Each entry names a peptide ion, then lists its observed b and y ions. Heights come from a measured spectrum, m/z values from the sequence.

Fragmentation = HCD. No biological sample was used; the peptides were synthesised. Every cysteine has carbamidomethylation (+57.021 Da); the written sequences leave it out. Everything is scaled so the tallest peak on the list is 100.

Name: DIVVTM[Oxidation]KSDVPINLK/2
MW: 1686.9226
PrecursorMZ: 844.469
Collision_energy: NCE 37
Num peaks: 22
147.1128 19 y1
229.1183 100 b2
260.1969 16 y2
328.1867 70 b3
374.2398 33 y3
427.2551 11 b4
487.3239 5 y4
507.3031 4 y9^2
528.3028 7 b5
580.8208 2 y10^2
584.3766 94 y5
631.3447 4 y11^2
680.8788 1 y12^2
683.4450 19 y6
798.4720 9 y7
885.5040 24 y8
1005.4921 10 b9
1013.5990 16 y9
1104.5605 8 b10
1160.6344 3 y10
1261.6820 5 y11
1360.7505 4 y12

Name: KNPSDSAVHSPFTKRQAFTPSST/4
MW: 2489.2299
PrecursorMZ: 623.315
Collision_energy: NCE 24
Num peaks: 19
120.0655 88 y1
207.0975 52 y2
243.1452 22 b2
391.1823 44 y4
468.7303 17 b9^2
492.2300 11 y5
512.2463 22 b10^2
542.2569 16 b5
551.6216 12 b15^3
617.9869 67 b17^3
700.3260 14 b7
700.6922 98 b19^3
734.3832 13 y13^2
750.0380 20 y21^3
762.0538 100 b21^3
788.0522 15 y22^3
791.0645 83 b22^3
826.9288 50 b15^2
846.4286 16 y15^2

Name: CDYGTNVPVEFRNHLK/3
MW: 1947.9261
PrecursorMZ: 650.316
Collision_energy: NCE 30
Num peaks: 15
147.1128 26 y1
260.1969 14 y2
276.0649 86 b2
439.1282 19 b3
570.3196 90 y9^2
619.8538 19 y10^2
676.8753 18 y11^2
727.3992 24 y12^2
755.9099 56 y13^2
814.4683 12 y6
837.4415 62 y14^2
894.9550 22 y15^2
943.5108 12 y7
1042.5792 7 y8
1139.6320 100 y9

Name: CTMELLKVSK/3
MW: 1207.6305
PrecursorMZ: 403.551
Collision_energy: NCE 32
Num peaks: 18
147.1128 58 y1
231.1577 8 y4^2
234.1448 100 y2
262.0856 36 b2
287.6998 13 y5^2
333.2133 100 y3
344.2418 17 y6^2
393.1261 19 b3
408.7631 18 y7^2
461.3082 87 y4
474.2834 42 y8^2
522.1687 28 b4
524.8072 6 y9^2
574.3923 65 y5
635.2527 6 b5
687.4763 54 y6
816.5189 64 y7
947.5594 3 y8

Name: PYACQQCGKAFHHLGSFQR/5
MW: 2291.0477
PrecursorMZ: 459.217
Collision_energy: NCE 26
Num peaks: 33
152.0924 1 y2^2
175.1190 18 y1
225.6266 8 y3^2
261.1234 38 b2
269.1426 2 y4^2
303.1775 67 y2
332.1605 50 b3
354.1954 3 y6^2
422.7249 36 y7^2
450.2459 24 y3
462.2459 26 y12^3
491.2543 13 y8^2
492.1911 27 b4
515.5895 100 y13^3
529.2311 6 b13^3
537.2780 14 y4
558.2757 27 y14^3
564.7885 5 y9^2
566.9258 3 b14^3
585.9329 9 b15^3
594.2994 48 y5
600.3071 15 y10^2
600.9619 6 y15^3
614.9436 9 b16^3
620.2497 11 b5
654.3054 4 y16^3
664.3546 3 y11^2
692.8653 7 y12^2
707.3835 23 y6
724.8135 8 b12^2
748.3083 2 b6
772.8806 4 y13^2
844.4424 5 y7

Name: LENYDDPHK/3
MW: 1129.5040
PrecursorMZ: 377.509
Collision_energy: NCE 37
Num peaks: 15
142.5895 1 y2^2
147.1128 14 y1
191.1159 18 y3^2
243.1339 20 b2
248.6293 1 y4^2
284.1717 57 y2
306.1428 1 y5^2
357.1768 7 b3
381.2245 100 y3
387.6745 1 y6^2
496.2514 6 y4
520.2402 1 b4
611.2784 12 y5
774.3417 6 y6
888.3846 1 y7

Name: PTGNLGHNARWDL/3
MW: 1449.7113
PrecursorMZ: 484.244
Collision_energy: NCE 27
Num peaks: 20
132.1019 20 y1
199.1077 11 b2
247.1288 2 y2
339.1719 9 b7^2
370.1721 5 b4
396.1934 4 b8^2
456.2278 11 y7^2
483.2562 2 b5
509.7625 2 b10^2
540.2776 3 b6
541.2805 8 y9^2
589.3093 4 y4
598.3020 5 y10^2
626.8127 55 y11^2
660.3464 18 y5
677.3365 100 b7
774.3893 24 y6
911.4482 6 y7
968.4697 9 y8
1081.5537 1 y9

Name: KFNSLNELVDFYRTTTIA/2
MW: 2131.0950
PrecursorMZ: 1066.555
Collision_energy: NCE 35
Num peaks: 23
203.1390 8 y2
276.1707 23 b2
304.1867 1 y3
390.2136 25 b3
477.2456 13 b4
590.3297 28 b5
662.3832 26 y6
704.3726 12 b6
813.9174 4 b13^2
825.4465 27 y7
833.4152 18 b7
914.9650 2 b15^2
946.4993 12 b8
965.4889 6 b16^2
972.5149 100 y8
1022.0309 5 b17^2
1045.5676 10 b9
1087.5419 73 y9
1160.5946 10 b10
1186.6102 59 y10
1299.6943 44 y11
1428.7369 15 y12
1542.7799 10 y13

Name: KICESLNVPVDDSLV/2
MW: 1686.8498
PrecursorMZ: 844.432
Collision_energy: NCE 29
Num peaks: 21
118.0863 2 y1
231.1703 10 y2
242.1863 2 b2
318.2024 2 y3
402.2169 2 b3
472.7471 5 b8^2
521.2735 3 b9^2
531.2595 5 b4
548.2562 2 y5
618.2916 4 b5
729.3506 7 b13^2
731.3756 7 b6
744.3774 53 y7
785.8927 2 b14^2
843.4458 4 y8
845.4186 12 b7
944.4870 100 b8
1041.5398 2 b9
1140.6082 11 b10
1255.6351 2 b11
1457.6941 3 b13

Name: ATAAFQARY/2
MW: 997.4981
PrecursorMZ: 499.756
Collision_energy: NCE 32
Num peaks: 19
173.0921 50 b2
182.0812 3 y1
244.1292 19 b3
269.1426 1 y4^2
315.1663 12 b4
338.1823 10 y2
342.6768 16 y5^2
378.1954 2 y6^2
409.2194 37 y3
413.7140 1 y7^2
462.2347 1 b5
464.2378 1 y8^2
537.2780 62 y4
590.2933 1 b6
684.3464 95 y5
755.3835 82 y6
817.4315 1 b8
826.4206 100 y7
927.4683 5 y8

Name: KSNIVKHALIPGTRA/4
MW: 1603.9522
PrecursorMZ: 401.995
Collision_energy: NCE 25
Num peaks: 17
216.1343 1 b2
251.1426 74 y5^2
293.5117 1 b8^3
307.6847 2 y6^2
330.1772 1 b3
331.2064 4 b9^3
347.2037 2 y3
368.9011 3 b10^3
401.2520 1 b11^3
404.2252 15 y4
439.7640 15 b8^2
443.2613 3 b4
496.3060 100 b9^2
501.2780 95 y5
542.3297 5 b5
552.8480 32 b10^2
614.3621 1 y6

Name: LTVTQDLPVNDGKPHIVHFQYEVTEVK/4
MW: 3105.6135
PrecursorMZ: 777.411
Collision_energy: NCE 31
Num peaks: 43
147.1128 29 y1
215.1390 70 b2
246.1812 37 y2
314.2074 6 b3
375.2238 5 y3
415.2551 14 b4
476.2715 15 y4
539.2861 7 b15^3
543.3137 3 b5
575.3399 9 y5
575.9702 5 y14^3
637.6756 3 y16^3
640.3195 24 y10^2
658.3406 10 b6
689.8537 6 y11^2
704.3825 9 y6
714.0322 11 y18^3
747.0551 3 y19^3
747.3989 9 b20^3
771.4247 5 b7
779.4059 95 y20^3
817.1006 25 y21^3
855.4430 17 y22^3
863.4516 47 y14^2
864.9676 4 b16^2
867.4458 13 y7
898.1292 7 y23^3
927.4991 7 y15^2
931.8117 13 y24^3
956.0098 32 y16^2
995.5044 9 y8
998.5171 4 y26^3
1013.5233 14 y17^2
1070.5447 28 y18^2
1120.0790 11 y19^2
1120.5947 14 b20^2
1142.5729 17 y9
1168.6053 100 y20^2
1225.1473 7 y21^2
1279.6317 14 y10
1282.6608 15 y22^2
1378.7002 12 y11
1725.8959 7 y14